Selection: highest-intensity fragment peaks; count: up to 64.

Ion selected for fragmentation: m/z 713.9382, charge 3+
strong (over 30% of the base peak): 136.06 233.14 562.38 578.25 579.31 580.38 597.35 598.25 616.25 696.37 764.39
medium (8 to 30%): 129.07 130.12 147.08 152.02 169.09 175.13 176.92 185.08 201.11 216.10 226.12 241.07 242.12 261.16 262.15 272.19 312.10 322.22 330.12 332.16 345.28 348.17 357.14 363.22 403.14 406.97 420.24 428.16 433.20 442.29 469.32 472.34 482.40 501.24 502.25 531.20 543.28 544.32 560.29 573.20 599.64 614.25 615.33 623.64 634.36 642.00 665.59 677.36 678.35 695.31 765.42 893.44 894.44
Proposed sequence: no peptide assigned
Neutral mass: 2138.793 Da

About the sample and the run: Organism: Mus musculus. Instrument: Orbitrap Fusion Lumos. Fragment m/z values are accurate only to about 0.5.